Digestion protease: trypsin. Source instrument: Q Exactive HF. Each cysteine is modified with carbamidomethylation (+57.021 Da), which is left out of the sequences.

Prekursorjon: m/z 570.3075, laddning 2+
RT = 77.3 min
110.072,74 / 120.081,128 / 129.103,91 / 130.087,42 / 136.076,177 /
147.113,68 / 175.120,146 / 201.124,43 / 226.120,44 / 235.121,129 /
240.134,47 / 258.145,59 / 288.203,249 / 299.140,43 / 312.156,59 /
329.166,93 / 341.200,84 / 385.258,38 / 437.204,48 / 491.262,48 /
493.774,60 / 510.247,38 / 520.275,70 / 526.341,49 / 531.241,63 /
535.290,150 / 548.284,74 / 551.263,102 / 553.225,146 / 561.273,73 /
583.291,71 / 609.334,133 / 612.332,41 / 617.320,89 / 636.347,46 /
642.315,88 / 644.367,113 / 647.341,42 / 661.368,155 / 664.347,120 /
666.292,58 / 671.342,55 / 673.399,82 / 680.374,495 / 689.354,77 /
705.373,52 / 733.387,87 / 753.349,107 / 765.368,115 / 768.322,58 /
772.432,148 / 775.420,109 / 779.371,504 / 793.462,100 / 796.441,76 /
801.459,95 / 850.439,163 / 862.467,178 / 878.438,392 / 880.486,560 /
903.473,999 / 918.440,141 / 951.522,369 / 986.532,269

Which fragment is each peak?
y1 at 175.120; y5 at 609.334; y6 at 680.374; y7 at 793.462; y8 at 880.486; y9 at 951.522; y4-NH3 at 491.262; y8-H2O at 862.467; Imm-F at 120.081

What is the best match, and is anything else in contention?
TSASLATSFVR
Probability correct: 0.99
Alternative assignments: none in contention

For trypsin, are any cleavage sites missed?
No missed sites.

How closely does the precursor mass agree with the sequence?
The calculated m/z comes out at 570.3064, for an error of +1.9 ppm.

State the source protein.
Uncharacterized protein (BN1205_036790, V4Z2U4, Toxoplasma gondii), residues 777 to 787.